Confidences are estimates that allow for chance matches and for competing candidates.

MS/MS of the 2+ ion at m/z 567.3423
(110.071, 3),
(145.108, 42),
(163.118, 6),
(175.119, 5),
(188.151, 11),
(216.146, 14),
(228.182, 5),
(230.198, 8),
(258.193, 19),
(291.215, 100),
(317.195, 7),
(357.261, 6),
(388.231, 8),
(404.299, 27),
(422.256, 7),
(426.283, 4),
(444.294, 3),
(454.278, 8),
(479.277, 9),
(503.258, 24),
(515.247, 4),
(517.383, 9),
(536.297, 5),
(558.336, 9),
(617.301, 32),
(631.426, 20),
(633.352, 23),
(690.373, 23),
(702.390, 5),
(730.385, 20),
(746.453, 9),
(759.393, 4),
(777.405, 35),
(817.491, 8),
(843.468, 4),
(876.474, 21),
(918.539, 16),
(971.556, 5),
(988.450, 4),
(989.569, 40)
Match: (itraq4)-ATADNLIK(itraq4) 99%
PTMs: an iTRAQ 4-plex tag on the N-terminus and an iTRAQ 4-plex tag on K8 | Molecular formula: C44[13C]6H88N12[15N]2O15 | Error: +0.4 ppm | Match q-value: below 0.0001 | Protein: Enoyl-CoA delta isomerase 1, mitochondrial (Eci1, P42125) | Residues: 248-255 | Neutral mass: 1132.670 Da
Interpreted peaks:
(110.071, 3) "?",
(145.108, 42) "whole tag",
(163.118, 6) "?",
(175.119, 5) "?",
(188.151, 11) "a1",
(216.146, 14) "b1",
(228.182, 5) "?",
(230.198, 8) "?",
(258.193, 19) "?",
(291.215, 100) "y1",
(317.195, 7) "b2",
(357.261, 6) "?",
(388.231, 8) "b3",
(404.299, 27) "y2",
(422.256, 7) "?",
(426.283, 4) "?",
(444.294, 3) "?",
(454.278, 8) "?",
(479.277, 9) "?",
(503.258, 24) "b4",
(515.247, 4) "?",
(517.383, 9) "y3",
(536.297, 5) "?",
(558.336, 9) "precursor-H2O 2+",
(617.301, 32) "b5",
(631.426, 20) "y4",
(633.352, 23) "?",
(690.373, 23) "?",
(702.390, 5) "a6",
(730.385, 20) "b6",
(746.453, 9) "y5",
(759.393, 4) "?",
(777.405, 35) "?",
(817.491, 8) "y6",
(843.468, 4) "b7",
(876.474, 21) "?",
(918.539, 16) "y7",
(971.556, 5) "?",
(988.450, 4) "?",
(989.569, 40) "?"

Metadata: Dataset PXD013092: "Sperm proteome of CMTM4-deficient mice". The specimen is from Mus musculus. Conditions of this sample: material: sperm; itraq mix: Cmtm4 knockout and wild type. Digested with trypsin. MS instrument: Q Exactive.